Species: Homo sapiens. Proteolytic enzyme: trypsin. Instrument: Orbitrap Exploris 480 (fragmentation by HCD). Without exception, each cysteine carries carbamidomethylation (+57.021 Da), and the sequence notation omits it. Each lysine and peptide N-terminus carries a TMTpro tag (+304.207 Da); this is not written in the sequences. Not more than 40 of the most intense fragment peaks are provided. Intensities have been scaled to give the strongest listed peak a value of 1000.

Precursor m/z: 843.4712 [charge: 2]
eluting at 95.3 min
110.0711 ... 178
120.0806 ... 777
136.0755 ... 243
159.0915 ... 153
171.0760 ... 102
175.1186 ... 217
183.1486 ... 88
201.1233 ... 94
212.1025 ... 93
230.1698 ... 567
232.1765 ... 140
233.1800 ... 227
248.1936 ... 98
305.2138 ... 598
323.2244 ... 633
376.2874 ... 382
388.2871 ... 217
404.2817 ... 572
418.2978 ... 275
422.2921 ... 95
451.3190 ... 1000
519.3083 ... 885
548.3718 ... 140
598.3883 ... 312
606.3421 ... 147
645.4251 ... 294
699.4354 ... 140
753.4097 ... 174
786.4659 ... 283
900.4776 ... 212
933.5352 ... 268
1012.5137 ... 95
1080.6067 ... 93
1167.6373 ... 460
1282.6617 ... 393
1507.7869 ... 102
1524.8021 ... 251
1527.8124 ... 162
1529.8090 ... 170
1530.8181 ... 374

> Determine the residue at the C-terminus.
K = lysine.

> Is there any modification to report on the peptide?
Yes (deamidation on N2).

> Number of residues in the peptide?
It contains 9 residues.

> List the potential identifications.
VN(+0.98)SFFSTFK
ID confidence: confident, 99%

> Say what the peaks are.
451.3190 -> y1+, 598.3883 -> y2+, 699.4354 -> y3+, 786.4659 -> y4+, 933.5352 -> y5+, 1080.6067 -> y6+, 1167.6373 -> y7+, 1282.6617 -> y8+, 404.2817 -> b1+, 519.3083 -> b2+, 606.3421 -> b3+, 753.4097 -> b4+, 900.4776 -> b5+, 376.2874 -> a1+, 120.0806 -> F immonium, 305.2138 -> intact tag

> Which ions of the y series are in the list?
y1, y2, y3, y4, y5, y6, y7 and y8.

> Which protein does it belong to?
Apolipoprotein A-IV (APOA4, P06727), residues 351 to 359.

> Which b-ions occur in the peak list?
b1, b2, b3, b4 and b5.

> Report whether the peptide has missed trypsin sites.
None were missed.